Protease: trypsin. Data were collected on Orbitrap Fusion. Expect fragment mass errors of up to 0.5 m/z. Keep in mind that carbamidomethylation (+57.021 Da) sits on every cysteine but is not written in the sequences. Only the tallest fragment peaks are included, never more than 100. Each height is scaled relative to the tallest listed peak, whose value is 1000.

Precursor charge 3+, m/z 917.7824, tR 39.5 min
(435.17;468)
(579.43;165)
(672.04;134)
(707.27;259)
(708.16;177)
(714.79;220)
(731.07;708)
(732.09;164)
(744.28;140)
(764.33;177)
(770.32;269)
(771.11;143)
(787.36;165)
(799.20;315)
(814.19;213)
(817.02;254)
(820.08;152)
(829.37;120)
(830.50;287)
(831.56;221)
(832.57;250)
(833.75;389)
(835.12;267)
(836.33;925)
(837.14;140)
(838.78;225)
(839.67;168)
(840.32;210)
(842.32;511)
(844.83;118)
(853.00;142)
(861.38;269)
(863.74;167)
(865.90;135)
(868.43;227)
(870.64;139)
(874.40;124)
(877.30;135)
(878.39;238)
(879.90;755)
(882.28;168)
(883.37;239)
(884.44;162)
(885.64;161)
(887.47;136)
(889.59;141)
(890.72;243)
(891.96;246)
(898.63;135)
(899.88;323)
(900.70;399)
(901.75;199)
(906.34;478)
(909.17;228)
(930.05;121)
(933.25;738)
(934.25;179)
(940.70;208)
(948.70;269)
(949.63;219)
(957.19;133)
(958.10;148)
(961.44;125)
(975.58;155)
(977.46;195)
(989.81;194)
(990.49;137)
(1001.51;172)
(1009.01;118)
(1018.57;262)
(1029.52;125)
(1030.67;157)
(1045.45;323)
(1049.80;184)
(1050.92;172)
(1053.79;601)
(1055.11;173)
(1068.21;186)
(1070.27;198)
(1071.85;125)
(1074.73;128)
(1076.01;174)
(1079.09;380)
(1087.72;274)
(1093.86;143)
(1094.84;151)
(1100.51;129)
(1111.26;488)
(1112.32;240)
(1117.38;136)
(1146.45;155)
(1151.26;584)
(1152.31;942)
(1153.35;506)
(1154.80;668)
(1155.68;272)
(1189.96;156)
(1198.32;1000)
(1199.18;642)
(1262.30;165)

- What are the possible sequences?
  DLQSSDQLSNHISSLFREDQIYR
Confidence: 0.99

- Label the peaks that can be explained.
  579.43 y(4) | 707.27 y(11)^2+ | 799.20 y(20)^3+ | 832.57 y(13)^2+ | 889.59 y(14)^2+ | 933.25 y(15)^2+ | 989.81 y(16)^2+ | 1029.52 b(18)^2+ | 1053.79 y(17)^2+ | 1111.26 y(18)^2+ | 1151.26 b(20)^2+ | 1154.80 y(19)^2+ | 1198.32 y(20)^2+ | 1262.30 y(21)^2+

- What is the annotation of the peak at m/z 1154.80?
  The annotation at m/z 1154.80 is y(19)^2+, which stands for the last 19 residues (SDQLSNHISSLFREDQIYR), charge 2+.

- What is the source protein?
  Glucose-6-phosphate 1-dehydrogenase (G6PD, F7DMG5), residues 216 to 238.

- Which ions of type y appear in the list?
  y4, y11, y13, y14, y15, y16, y17, y18, y19, y20 and y21.

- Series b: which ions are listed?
  b18 and b20.